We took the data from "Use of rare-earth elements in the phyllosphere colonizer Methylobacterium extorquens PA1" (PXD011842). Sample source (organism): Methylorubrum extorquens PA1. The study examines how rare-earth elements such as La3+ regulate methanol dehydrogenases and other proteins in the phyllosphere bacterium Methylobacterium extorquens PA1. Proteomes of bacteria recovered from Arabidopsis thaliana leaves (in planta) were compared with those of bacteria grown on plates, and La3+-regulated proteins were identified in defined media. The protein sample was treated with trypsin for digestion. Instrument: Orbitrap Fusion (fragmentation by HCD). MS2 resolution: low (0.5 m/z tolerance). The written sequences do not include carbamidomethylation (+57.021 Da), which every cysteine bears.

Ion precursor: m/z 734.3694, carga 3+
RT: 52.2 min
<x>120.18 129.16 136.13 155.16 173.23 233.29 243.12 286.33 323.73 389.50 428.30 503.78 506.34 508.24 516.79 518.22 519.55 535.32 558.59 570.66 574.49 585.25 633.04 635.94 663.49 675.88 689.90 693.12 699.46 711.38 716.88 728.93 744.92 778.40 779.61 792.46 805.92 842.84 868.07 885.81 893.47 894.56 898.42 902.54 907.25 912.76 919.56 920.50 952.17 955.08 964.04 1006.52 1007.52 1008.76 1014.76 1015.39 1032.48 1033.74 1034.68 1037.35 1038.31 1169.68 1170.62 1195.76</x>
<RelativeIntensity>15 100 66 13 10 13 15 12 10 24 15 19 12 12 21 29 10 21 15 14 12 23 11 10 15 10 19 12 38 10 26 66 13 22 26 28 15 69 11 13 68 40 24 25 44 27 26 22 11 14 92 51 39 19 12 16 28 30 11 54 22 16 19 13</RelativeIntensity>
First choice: KFLETGENLYIDDKSCLR
How sure: 0.99
Elemental formula: C96H153N25O32S
Calculated mass: 2200.0834 Da
Precursor mass error: +1.3 ppm
Explained intensity: 42%
Bond coverage: 10 of 17
Precursor neutral mass: 2200.086 Da
Order taken from the database: F2-L3, T5-N8, S15-R18
Peak identities: 120.18: immonium F; 136.13: immonium Y; 516.79: b9++; 518.22: b4 or y4-NH3; 535.32: y4; 585.25: y9++; 663.49: y5; 778.40: y6; 842.84: y14++; 893.47: y7; 894.56: y7 iso1; 902.54: b8-NH3; 907.25: y15++; 919.56: b8; 1006.52: y8; 1007.52: y8 iso1; 1032.48: b9; 1037.35: y17++; 1169.68: y9; 1195.76: b10